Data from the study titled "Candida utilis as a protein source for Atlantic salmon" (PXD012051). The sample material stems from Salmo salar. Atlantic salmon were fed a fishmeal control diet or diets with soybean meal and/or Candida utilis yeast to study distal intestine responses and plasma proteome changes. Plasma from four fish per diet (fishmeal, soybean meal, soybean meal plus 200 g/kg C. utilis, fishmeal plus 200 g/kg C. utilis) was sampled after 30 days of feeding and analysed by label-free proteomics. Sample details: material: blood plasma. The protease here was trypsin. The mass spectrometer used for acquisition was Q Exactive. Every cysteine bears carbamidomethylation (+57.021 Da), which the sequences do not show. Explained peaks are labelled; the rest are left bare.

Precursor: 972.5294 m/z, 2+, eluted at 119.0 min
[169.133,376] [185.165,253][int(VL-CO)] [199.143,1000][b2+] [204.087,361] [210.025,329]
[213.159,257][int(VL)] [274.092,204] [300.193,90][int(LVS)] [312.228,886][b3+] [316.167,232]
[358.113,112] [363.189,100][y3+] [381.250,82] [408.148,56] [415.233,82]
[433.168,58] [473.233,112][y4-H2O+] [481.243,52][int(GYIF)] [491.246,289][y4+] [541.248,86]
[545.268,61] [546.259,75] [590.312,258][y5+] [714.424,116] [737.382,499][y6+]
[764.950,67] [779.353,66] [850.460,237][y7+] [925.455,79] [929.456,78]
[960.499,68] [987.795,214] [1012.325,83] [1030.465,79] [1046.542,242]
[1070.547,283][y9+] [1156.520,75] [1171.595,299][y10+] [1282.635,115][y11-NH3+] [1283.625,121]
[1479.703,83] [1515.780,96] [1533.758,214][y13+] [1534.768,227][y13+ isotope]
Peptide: VVLVSFQTGYIFVQTDK
Match confidence: very high, 99%
Monoisotopic mass: 1943.0404 Da; Error: +2.0 ppm; Share of listed intensity explained: 59%; Cleavages seen: 10 of 16; Protein: Complement C3 isoform X1 (LOC106564830, A0A1S3L7F1); Location: 122-138; Order not fixed by the main ion series: S5-Q7, G9-Y10, T15-K17